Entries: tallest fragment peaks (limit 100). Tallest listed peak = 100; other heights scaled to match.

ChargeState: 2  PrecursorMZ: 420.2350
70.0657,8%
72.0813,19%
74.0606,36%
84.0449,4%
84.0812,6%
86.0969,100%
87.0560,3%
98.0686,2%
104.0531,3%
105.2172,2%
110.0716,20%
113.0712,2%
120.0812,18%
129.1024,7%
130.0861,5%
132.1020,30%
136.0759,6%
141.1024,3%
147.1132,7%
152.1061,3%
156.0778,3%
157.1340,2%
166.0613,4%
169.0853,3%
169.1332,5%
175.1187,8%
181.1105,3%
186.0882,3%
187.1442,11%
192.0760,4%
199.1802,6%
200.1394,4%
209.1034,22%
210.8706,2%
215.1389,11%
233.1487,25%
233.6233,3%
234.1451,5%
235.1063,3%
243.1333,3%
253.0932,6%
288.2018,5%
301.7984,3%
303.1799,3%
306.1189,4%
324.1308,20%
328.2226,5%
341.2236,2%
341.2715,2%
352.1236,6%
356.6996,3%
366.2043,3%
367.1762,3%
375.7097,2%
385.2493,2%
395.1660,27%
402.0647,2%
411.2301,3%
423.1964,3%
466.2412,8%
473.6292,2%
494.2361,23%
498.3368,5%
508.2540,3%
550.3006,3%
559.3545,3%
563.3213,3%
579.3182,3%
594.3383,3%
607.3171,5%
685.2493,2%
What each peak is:
132.1020  y1+ +L
233.1487  y2+ +T
209.1034  b2+ +AH
324.1308  b3+ +D
395.1660  b4+ +A
494.2361  b5+ +V
607.3171  b6+ +L
215.1389  y2-H2O+
328.2226  y3-H2O+
375.7097  y7-H2O++
306.1189  b3-H2O+
181.1105  a2+
466.2412  a5+
411.2301  parent-H2O++
253.0932  HD internal
423.1964  HDAV internal
72.0813  immonium V
74.0606  immonium T
86.0969  immonium L/I
110.0716  immonium H
Top hit: AHDAVLTL
Certainty: confident, 99%
Modified residues: none; Elemental formula: C37H62N10O12; Observed mass: 838.455 Da

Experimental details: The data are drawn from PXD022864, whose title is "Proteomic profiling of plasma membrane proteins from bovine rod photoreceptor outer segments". The study's record names Bos taurus and Mus musculus. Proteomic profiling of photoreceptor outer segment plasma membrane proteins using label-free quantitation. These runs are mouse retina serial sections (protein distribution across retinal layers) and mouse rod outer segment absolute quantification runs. Sample conditions: material: retina serial section; section number: 2. Enzyme used for proteolysis: trypsin. Instrument: Q Exactive HF, HCD.